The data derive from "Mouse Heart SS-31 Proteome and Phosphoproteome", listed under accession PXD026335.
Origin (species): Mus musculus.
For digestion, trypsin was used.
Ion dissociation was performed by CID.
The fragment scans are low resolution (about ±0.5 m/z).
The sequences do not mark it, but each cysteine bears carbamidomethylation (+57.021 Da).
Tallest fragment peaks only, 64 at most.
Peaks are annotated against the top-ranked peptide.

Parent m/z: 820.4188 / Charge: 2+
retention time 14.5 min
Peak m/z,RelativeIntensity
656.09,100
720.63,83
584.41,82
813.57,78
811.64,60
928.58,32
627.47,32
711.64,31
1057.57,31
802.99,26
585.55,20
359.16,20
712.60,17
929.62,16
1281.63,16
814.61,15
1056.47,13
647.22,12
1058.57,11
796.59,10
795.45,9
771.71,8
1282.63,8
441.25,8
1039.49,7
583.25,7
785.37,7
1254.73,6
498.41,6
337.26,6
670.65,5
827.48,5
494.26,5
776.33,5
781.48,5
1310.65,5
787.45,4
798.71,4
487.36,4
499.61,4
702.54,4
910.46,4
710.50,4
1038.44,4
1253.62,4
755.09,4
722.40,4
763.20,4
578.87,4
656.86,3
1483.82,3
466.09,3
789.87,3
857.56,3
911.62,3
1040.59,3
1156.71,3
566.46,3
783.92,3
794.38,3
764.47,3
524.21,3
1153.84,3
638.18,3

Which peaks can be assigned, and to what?
mz,ion
487.36,y4
584.41,y5 +P
813.57,y7 +TK
928.58,y8 +D
1057.57,y9 +E
1156.71,y10 +V
578.87,y10^2
627.47,y11^2 +P
1310.65,y12 +G
656.09,y12^2
720.63,y13^2 +E
583.25,b6
827.48,b8 +ED
1056.47,b10 +TK
1281.63,b12 +PK
566.46,y5-18
795.45,y7-18
796.59,y7-17
647.22,y12-18^2
711.64,y13-18^2
1038.44,b10-18
359.16,y3 or a4
811.64,p-18^2
585.55,y5 isotope
814.61,y7 isotope
929.62,y8 isotope
1058.57,y9 isotope
1282.63,b12 isotope

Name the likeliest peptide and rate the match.
AEEGPVEDTKPKPSR [near certain, 99%]

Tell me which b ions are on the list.
b6, b8, b10 and b12.